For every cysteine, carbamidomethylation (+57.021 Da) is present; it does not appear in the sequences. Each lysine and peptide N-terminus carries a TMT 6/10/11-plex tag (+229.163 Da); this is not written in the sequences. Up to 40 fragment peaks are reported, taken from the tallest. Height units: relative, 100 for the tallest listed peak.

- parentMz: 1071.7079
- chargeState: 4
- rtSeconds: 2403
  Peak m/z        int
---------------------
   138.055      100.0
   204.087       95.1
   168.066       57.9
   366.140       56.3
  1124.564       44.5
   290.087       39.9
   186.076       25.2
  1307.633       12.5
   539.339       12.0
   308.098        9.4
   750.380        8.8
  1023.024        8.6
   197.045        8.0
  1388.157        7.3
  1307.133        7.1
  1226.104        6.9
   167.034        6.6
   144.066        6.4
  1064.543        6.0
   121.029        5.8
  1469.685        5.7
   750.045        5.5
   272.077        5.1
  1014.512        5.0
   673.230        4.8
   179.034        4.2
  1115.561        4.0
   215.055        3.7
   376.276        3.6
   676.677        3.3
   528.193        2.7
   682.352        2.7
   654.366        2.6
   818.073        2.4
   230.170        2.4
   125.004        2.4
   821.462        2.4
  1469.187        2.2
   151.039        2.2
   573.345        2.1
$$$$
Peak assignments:
ion	m/z
HexNAc fragment oxonium	138.055
HexNAc fragment oxonium	144.066
HexNAc-2H2O oxonium	168.066
HexNAc-H2O oxonium	186.076
HexNAc oxonium	204.087
cleaved tag	230.170
NeuGc-H2O oxonium	290.087
NeuGc oxonium	308.098
HexHexNAc oxonium	366.140
y1	376.276
Hex2HexNAc oxonium	528.193
y2	539.339
b3	573.345
y3	654.366
Y0³⁺	682.352
Y1³⁺	750.045
Y1³⁺ isotope	750.380
b5	821.462
Y0²⁺	1023.024
Y1²⁺	1124.564
Y2²⁺	1226.104
Y3²⁺	1307.133
y9-H2O	1307.633
Y4²⁺	1388.157
Y5²⁺	1469.187
Y5²⁺ isotope	1469.685
Likeliest peptide: LTEFTHN[+2236.7623]STMDYK via the M+2 peak
Assignment confidence: 90%
Chemical formula: C169[13C]8H279N25[15N]2O91S | Intensity explained: 89% | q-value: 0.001 | Source protein: Complement factor H (Cfh, P06909) | Taxon: Mus musculus | Observed mass: 4282.802 Da (M+2 peak)

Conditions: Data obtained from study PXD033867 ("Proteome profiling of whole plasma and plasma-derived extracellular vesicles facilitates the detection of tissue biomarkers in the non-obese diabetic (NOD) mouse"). Organism(s): Mus musculus. The enzyme used for digestion was trypsin. Recorded with HCD fragmentation (instrument: Q Exactive HF).